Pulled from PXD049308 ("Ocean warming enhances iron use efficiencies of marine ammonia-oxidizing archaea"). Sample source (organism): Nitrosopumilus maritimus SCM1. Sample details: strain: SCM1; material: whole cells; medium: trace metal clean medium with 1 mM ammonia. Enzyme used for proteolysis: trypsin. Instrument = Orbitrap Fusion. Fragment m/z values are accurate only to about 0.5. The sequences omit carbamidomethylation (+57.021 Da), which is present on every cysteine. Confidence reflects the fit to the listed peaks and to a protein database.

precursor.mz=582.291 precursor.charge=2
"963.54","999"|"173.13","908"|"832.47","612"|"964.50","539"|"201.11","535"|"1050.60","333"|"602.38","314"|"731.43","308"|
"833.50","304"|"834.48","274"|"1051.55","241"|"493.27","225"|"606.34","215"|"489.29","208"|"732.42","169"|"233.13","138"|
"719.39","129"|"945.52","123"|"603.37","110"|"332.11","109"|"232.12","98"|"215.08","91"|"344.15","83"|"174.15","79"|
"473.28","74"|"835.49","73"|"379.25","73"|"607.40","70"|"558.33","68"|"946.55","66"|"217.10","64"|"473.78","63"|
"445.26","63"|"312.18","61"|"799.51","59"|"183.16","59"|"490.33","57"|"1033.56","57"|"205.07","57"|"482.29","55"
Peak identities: 232.12: y2 | 489.29: y4 | 602.38: y5 | 731.43: y6 | 832.47: y7 | 963.54: y8 | 482.29: y8²⁺ | 201.11: b2 | 332.11: b3 | 215.08: y2-NH3 | 344.15: y3-NH3 | 945.52: y8-H2O | 473.28: y8-H2O²⁺ | 183.16: b2-H2O | 173.13: a2 | 490.33: y4 iso1 | 603.37: y5 iso1 | 732.42: y6 iso1 | 833.50: y7 iso1 | 964.50: y8 iso1
Peptide call: SIMTEIQEGR
ID confidence: 99%
Close rivals: none in contention
Modifications: none
Theoretical neutral mass: 1162.5652 Da
Explained intensity: 71%
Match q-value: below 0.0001
Protein: succinate dehydrogenase (Nmar_0258, A9A326)
Location: 286-295